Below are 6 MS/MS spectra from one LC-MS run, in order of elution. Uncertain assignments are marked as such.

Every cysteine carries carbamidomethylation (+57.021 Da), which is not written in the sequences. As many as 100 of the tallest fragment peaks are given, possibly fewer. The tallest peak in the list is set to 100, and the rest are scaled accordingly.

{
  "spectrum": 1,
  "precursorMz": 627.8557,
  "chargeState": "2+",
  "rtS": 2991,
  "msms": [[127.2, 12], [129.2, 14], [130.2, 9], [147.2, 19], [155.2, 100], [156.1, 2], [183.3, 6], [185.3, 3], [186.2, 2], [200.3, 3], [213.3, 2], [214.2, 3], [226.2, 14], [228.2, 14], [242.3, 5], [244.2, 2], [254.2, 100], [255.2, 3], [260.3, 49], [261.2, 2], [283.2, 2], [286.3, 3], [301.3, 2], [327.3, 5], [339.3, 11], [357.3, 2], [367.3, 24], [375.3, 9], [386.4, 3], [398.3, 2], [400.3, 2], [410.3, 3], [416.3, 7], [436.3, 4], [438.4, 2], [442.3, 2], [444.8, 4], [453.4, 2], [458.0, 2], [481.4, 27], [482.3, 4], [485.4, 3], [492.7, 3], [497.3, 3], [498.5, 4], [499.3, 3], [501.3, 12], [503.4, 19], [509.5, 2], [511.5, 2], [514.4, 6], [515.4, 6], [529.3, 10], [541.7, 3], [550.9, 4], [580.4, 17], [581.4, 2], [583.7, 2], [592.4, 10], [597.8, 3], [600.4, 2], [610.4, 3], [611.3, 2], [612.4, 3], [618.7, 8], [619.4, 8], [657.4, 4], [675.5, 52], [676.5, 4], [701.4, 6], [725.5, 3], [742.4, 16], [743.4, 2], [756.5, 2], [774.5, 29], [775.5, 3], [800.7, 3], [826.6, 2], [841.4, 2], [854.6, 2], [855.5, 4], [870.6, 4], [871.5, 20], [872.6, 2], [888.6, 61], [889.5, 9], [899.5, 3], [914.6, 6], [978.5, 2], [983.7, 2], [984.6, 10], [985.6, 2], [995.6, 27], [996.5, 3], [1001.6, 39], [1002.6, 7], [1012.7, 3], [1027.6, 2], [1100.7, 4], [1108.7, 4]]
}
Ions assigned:
m/z 127.2: a2+
m/z 129.2: y1-H2O+
m/z 147.2: y1+
m/z 155.2: b2+
m/z 226.2: a3+
m/z 242.3: y2-H2O+
m/z 254.2: b3+
m/z 260.3: y2+
m/z 339.3: a4+
m/z 357.3: y3-H2O+
m/z 367.3: b4+
m/z 375.3: y3+
m/z 444.8: y8++
m/z 453.4: a5+
m/z 481.4: b5+
m/z 482.3: b5+ isotope
m/z 485.4: y4-H2O+
m/z 501.3: y9++
m/z 503.4: y4+
m/z 550.9: y10++
m/z 580.4: b6+
m/z 581.4: b6+ isotope
m/z 600.4: y5-H2O+
m/z 657.4: y6-H2O+
m/z 675.5: y6+
m/z 676.5: y6+ isotope
m/z 756.5: y7-H2O+
m/z 774.5: y7+
m/z 775.5: y7+ isotope
m/z 870.6: y8-H2O+
m/z 871.5: y8-NH3+
m/z 872.6: y8-NH3+ isotope
m/z 888.6: y8+
m/z 889.5: y8+ isotope
m/z 978.5: b10-NH3+
m/z 983.7: y9-H2O+
m/z 984.6: y9-NH3+
m/z 985.6: y9-NH3+ isotope
m/z 995.6: b10+
m/z 996.5: b10+ isotope
m/z 1001.6: y9+
m/z 1002.6: y9+ isotope
m/z 1100.7: y10+
m/z 1108.7: b11+
Possible sequences:
1) [+26.0157]-AGVLNVGDKDLK (strong, 90%)
Mods: an acetaldehyde adduct on the N-terminus
Intensity explained: 77%
Bond coverage: 9 of 11
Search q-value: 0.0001
Neutral mass: 1253.697 Da

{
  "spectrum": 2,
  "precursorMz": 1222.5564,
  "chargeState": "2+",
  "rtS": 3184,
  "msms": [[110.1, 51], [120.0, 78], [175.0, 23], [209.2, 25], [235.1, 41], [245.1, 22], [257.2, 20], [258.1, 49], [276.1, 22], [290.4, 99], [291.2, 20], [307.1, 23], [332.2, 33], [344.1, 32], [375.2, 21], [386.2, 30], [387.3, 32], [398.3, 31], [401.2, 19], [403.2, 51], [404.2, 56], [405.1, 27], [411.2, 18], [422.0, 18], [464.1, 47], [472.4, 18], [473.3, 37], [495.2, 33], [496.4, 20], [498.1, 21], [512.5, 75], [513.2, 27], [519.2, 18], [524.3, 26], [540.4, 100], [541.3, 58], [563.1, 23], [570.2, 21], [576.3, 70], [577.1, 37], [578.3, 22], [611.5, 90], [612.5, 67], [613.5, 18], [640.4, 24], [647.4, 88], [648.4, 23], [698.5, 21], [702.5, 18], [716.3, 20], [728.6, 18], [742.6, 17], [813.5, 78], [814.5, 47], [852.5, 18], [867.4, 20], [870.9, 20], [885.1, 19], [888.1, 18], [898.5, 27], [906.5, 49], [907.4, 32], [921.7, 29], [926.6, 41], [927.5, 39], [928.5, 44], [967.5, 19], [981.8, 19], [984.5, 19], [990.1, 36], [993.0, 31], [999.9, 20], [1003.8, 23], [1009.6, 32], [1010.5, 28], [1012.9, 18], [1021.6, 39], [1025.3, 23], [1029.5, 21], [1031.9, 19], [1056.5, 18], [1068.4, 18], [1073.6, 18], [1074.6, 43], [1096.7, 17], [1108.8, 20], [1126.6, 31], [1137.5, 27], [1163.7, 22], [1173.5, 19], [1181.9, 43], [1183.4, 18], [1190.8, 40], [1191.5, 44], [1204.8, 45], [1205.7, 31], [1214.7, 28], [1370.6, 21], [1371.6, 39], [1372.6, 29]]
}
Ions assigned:
m/z 110.1: imm(H)
m/z 120.0: imm(F)
m/z 257.2: y2-H2O+
m/z 290.4: b3+
m/z 403.2: b4+
m/z 404.2: y3+
m/z 519.2: y4+
m/z 540.4: b5+
m/z 576.3: y5+
m/z 611.5: b6+
m/z 647.4: y6+
m/z 648.4: y6+ isotope
m/z 698.5: b7+
m/z 813.5: b8+
m/z 814.5: b8+ isotope
m/z 898.5: a9+
m/z 906.5: y8+
m/z 907.4: y8+ isotope
m/z 926.6: b9+
m/z 1073.6: b10+
m/z 1370.6: y12+
Possible sequences:
1) AAFLHASDIM[+15.9949]PHTECVAGDEQK as its M+1 isotope (very strong, 99%)
Mods: oxidation on M10
Formula: C103H159N29O36S2
Intensity explained: 33%
Bond coverage: 13 of 21
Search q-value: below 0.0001
Neutral mass: 2443.098 Da (M+1 peak)

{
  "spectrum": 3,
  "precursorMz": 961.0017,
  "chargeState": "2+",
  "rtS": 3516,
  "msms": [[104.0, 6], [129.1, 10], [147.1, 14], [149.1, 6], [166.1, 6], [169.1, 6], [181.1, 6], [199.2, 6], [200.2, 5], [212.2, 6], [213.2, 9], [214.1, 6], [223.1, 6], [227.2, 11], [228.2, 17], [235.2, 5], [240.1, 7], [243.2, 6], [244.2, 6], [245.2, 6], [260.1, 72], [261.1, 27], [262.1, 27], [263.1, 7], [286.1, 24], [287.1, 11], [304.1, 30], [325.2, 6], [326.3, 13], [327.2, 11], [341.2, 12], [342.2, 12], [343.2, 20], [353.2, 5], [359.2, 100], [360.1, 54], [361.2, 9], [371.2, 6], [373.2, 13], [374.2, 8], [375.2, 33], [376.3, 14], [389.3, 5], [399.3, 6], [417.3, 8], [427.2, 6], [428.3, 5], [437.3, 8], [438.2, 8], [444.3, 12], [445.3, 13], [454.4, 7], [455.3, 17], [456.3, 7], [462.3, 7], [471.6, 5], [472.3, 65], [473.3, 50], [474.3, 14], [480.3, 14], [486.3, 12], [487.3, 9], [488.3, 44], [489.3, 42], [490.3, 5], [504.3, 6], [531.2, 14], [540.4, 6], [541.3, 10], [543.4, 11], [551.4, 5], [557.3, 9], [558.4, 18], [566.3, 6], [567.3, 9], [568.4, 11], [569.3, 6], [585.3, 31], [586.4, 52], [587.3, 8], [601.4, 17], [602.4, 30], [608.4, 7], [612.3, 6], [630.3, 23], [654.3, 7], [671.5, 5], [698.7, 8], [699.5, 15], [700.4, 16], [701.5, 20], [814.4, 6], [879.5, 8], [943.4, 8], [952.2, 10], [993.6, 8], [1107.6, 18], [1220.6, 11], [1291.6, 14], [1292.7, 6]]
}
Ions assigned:
m/z 129.1: a1+ or y1-H2O+
m/z 147.1: y1+
m/z 228.2: y2-H2O+
m/z 286.1: b2-H2O+
m/z 304.1: b2+
m/z 325.2: y3-H2O+
m/z 326.3: y3-NH3+
m/z 343.2: y3+
m/z 389.3: a3+
m/z 399.3: b3-H2O+
m/z 417.3: b3+
m/z 462.3: y4-H2O+
m/z 480.3: y4+
m/z 488.3: y9-H2O++
m/z 531.2: b4+
m/z 608.4: y5+
m/z 612.3: b5-H2O+
m/z 630.3: b5+
m/z 814.4: b7+
m/z 879.5: y8+
m/z 952.2: prec-H2O++
m/z 993.6: y9+
m/z 1107.6: y10+
m/z 1220.6: y11+
m/z 1291.6: y12+
m/z 1292.7: y12+ isotope
Possible sequences:
1) [+42.0106]-NM[+15.9949]INVALNNGTLQHPVK (moderate, 80%)
Neutral mass: 1919.989 Da

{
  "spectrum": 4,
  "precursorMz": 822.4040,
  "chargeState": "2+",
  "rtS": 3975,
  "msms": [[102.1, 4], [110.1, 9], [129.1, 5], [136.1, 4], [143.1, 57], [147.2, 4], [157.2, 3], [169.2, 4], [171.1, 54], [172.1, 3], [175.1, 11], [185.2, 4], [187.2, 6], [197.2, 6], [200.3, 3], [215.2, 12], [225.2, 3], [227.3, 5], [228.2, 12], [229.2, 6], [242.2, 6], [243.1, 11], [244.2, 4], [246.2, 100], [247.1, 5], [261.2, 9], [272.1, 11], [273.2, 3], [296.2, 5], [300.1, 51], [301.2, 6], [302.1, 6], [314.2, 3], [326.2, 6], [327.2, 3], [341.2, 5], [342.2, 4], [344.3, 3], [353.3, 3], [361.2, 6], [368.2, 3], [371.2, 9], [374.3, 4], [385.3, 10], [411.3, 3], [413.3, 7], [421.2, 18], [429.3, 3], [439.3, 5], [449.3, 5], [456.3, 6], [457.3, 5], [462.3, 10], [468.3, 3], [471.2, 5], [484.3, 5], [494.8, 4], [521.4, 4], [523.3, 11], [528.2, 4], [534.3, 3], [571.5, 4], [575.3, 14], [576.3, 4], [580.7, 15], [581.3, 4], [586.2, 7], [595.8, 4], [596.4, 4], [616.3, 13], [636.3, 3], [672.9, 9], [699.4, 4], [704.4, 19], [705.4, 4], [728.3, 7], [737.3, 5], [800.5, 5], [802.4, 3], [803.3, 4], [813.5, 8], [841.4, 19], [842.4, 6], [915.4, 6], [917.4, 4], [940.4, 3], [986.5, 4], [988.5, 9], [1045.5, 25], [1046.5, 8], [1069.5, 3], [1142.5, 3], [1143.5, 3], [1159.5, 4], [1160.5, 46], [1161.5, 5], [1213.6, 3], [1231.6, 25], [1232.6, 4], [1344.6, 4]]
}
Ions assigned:
m/z 110.1: imm(H)
m/z 143.1: a2+
m/z 171.1: b2+
m/z 175.1: y1+
m/z 228.2: y2-H2O+
m/z 246.2: y2+
m/z 272.1: a3+
m/z 300.1: b3+
m/z 361.2: y3+
m/z 385.3: a4+
m/z 413.3: b4+
m/z 421.2: y7++
m/z 456.3: a5+
m/z 462.3: y4+
m/z 484.3: b5+
m/z 494.8: y8++
m/z 523.3: y9++
m/z 575.3: y5+
m/z 576.3: y5+ isotope
m/z 580.7: y10++
m/z 581.3: b6-H2O+
m/z 616.3: y11++
m/z 672.9: y12++
m/z 704.4: y6+
m/z 705.4: y6+ isotope
m/z 737.3: y13++
m/z 841.4: y7+
m/z 842.4: y7+ isotope
m/z 940.4: b9+
m/z 988.5: y8+
m/z 1045.5: y9+
m/z 1046.5: y9+ isotope
m/z 1069.5: b10+
m/z 1142.5: y10-H2O+
m/z 1143.5: y10-NH3+
m/z 1160.5: y10+
m/z 1161.5: y10+ isotope
m/z 1213.6: y11-H2O+
m/z 1231.6: y11+
m/z 1232.6: y11+ isotope
m/z 1344.6: y12+
Possible sequences:
1) GIELAN[+0.9840]GFHELTDAR (very strong, 99%)
Mods: deamidation on N6
Formula: C71H110N20O25
Intensity explained: 69%
Bond coverage: 13 of 14
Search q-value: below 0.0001
Neutral mass: 1642.793 Da

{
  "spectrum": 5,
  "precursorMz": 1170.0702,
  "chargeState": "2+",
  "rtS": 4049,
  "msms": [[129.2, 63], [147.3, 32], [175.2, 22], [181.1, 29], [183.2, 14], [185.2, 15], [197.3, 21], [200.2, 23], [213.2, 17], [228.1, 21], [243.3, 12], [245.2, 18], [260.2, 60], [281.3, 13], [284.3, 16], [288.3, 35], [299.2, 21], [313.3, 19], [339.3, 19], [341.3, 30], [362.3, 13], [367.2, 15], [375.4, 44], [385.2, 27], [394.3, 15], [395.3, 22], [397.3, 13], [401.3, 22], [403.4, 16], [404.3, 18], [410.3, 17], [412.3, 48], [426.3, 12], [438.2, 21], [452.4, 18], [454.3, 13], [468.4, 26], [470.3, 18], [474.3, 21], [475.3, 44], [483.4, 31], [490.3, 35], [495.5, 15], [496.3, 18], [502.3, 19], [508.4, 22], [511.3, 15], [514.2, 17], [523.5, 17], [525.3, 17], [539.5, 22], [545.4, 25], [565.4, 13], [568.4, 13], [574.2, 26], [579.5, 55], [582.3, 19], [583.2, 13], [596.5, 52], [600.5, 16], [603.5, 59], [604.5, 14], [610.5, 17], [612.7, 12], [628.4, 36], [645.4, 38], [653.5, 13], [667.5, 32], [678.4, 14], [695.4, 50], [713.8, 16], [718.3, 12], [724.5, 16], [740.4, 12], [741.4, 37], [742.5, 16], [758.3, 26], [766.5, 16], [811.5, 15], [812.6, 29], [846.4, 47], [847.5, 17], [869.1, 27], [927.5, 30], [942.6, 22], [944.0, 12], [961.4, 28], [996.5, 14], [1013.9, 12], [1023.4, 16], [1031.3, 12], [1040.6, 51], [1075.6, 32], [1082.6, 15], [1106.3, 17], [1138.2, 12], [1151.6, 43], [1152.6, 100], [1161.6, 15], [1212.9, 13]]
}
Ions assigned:
m/z 129.2: y1-H2O+
m/z 147.3: y1+
m/z 200.2: a2+
m/z 228.1: b2+
m/z 260.2: y2+
m/z 313.3: a3+
m/z 341.3: b3+
m/z 375.4: y3+
m/z 452.4: b4-H2O+
m/z 470.3: b4+
m/z 490.3: y4+
m/z 539.5: b5-H2O+
m/z 600.5: a6+
m/z 603.5: y5+
m/z 604.5: y5+ isotope
m/z 610.5: b6-H2O+
m/z 628.4: b6+
m/z 718.3: y6+
m/z 724.5: b7-NH3+
m/z 741.4: b7+
m/z 742.5: b7+ isotope
m/z 812.6: b8+
m/z 846.4: y8+
m/z 847.5: y8+ isotope
m/z 927.5: b9+
m/z 961.4: y9+
m/z 1040.6: b20++
m/z 1075.6: y10+
m/z 1106.3: y21++
Possible sequences:
1) KVLESAIAN[+0.9840]AEHNDGADIDDLK (strong, 95%)
Mods: deamidation on N9
Formula: C98H159N27O39
Intensity explained: 36%
Bond coverage: 17 of 21
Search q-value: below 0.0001
Neutral mass: 2338.126 Da

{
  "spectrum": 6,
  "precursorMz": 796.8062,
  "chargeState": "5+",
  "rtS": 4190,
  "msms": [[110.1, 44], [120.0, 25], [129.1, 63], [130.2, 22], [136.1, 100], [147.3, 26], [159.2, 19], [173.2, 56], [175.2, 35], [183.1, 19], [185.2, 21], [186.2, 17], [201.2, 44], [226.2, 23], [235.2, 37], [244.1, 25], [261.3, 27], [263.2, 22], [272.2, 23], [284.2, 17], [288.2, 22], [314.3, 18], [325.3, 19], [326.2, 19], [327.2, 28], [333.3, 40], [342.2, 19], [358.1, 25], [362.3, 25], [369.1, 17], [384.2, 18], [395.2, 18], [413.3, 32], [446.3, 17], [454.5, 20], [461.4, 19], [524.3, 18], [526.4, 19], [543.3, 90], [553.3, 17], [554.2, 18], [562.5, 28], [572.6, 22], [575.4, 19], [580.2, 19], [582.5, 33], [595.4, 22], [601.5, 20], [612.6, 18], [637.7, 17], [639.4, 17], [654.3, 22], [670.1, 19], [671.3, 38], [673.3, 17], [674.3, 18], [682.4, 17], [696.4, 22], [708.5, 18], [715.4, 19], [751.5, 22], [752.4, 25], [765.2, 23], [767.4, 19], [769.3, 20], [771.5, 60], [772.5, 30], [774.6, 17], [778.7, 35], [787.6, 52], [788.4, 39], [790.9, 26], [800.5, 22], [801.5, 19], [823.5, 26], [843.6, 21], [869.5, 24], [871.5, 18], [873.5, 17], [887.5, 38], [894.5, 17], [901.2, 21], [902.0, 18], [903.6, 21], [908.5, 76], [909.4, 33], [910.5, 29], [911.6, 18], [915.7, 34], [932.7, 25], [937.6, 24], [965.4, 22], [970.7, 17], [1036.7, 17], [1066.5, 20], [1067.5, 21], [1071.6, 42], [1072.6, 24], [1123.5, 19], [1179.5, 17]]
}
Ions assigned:
m/z 110.1: imm(H)
m/z 129.1: y1-H2O+
m/z 136.1: imm(Y)
m/z 173.2: a2+
m/z 183.1: b2-H2O+
m/z 201.2: b2+
m/z 244.1: y2-NH3+
m/z 261.3: y2+
m/z 288.2: y5++
m/z 314.3: b3+
m/z 362.3: y3+
m/z 461.4: y4+
m/z 524.3: a5+
m/z 562.5: y11++
m/z 575.4: y5+
m/z 639.4: b6+
m/z 674.3: y6+
m/z 696.4: b7+
m/z 771.5: y7+
m/z 772.5: y7+ isotope
m/z 908.5: y8+
m/z 909.4: y8+ isotope
m/z 965.4: y18++
m/z 1036.7: y10+
m/z 1071.6: b10+
m/z 1072.6: b10+ isotope
m/z 1123.5: y11+
Possible sequences:
1) TVLTHSGVLYVTDDGKHIIQGPM[+15.9949]YDVSGAHPVNVTNK as its M+1 isotope (very strong, 99%)
Mods: oxidation on M23
Formula: C175H276N48O56S
Intensity explained: 34%
Bond coverage: 15 of 36
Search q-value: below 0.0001
Neutral mass: 3978.995 Da (M+1 peak)

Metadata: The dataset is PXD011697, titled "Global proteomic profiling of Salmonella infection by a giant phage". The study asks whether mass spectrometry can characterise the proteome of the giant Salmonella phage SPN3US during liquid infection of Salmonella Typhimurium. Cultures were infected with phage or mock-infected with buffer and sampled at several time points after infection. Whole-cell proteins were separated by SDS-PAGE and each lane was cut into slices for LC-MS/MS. Sample details: organism: Salmonella enterica serovar Typhimurium; material: cells; medium: M9CA medium with glucose. Proteins were proteolysed with trypsin. The instrument in this experiment was Orbitrap Fusion Lumos. Low-resolution MS/MS; allow 0.5 m/z on fragment masses.